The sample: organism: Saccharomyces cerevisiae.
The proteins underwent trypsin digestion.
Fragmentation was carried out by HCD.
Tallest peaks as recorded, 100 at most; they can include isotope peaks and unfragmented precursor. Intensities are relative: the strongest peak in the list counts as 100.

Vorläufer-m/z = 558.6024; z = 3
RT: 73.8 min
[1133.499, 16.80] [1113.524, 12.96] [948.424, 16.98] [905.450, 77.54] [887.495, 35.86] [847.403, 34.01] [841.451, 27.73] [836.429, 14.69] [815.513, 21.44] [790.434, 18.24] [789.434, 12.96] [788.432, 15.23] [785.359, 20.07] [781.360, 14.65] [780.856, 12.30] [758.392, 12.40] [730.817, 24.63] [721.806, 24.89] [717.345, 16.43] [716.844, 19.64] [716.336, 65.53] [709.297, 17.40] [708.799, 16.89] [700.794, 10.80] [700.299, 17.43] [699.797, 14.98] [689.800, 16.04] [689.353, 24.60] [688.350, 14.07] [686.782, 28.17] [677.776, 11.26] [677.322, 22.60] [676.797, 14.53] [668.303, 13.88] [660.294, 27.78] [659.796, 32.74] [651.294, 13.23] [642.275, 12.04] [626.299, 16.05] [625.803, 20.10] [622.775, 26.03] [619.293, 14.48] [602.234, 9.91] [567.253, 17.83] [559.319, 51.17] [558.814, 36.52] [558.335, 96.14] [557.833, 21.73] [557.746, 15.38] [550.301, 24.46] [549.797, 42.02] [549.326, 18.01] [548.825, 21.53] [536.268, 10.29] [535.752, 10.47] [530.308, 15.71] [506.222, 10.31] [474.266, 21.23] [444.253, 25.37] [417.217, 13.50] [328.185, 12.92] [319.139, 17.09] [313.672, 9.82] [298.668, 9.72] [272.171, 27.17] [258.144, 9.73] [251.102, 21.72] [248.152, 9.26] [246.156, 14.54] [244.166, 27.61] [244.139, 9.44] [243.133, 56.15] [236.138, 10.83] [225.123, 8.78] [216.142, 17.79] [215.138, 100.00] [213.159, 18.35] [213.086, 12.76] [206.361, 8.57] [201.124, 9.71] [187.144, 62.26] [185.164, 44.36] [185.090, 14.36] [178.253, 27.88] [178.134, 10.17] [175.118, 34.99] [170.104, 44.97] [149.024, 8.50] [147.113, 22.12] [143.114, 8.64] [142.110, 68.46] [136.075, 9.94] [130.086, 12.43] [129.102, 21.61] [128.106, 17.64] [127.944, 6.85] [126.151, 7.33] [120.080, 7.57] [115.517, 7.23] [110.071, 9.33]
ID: LELGQGQYHSIEHY
Assignment confidence: 0.99
Close rivals: none close
Mods: none
Formula: C75H108N20O24
Explained intensity: 24%
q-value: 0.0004
Precursor neutral mass: 1672.785 Da
Cleavage: one end was not made by the enzyme
Peak assignments:
319.14: y2
785.36: y6
948.42: y7
1133.50: y9
567.25: y9^2
659.80: y11^2
716.34: y12^2
780.86: y13^2
243.13: b2
1113.52: b10
622.78: y10-17^2
225.12: b2-18
215.14: a2
110.07: immonium H
136.08: immonium Y
216.14: a2+i
244.14: b2+i
660.29: y11^2+i
716.84: y12^2+i
717.35: y12^2+2i
781.36: y13^2+i